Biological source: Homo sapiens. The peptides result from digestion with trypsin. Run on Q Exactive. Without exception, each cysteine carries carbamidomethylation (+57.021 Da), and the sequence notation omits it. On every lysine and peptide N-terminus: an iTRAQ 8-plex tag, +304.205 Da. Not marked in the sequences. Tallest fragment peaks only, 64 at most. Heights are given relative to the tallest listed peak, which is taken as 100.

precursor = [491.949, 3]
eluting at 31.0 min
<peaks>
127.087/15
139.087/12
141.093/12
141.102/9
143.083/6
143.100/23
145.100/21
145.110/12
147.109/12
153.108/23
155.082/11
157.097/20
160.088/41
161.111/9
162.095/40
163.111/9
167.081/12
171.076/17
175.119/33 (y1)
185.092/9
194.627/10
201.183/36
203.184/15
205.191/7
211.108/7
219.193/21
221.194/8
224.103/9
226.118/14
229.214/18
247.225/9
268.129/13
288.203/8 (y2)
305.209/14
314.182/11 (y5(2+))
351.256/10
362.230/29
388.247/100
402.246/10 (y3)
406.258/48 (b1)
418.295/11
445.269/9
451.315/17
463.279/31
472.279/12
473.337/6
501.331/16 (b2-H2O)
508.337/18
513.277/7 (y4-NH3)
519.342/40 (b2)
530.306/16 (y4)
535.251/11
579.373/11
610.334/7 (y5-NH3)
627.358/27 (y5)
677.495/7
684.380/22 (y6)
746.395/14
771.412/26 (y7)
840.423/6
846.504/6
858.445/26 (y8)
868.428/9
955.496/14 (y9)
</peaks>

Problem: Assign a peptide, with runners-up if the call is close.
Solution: TLPSSGPQNLR
P(correct): 0.99
Runners-up: -

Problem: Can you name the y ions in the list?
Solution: y1, y2, y3, y4, y5, y6, y7, y8 and y9.

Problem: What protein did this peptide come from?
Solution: Collagen alpha-1(XIV) chain (COL14A1, Q05707), residues 826 to 836.

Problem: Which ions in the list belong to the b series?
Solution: b1 and b2.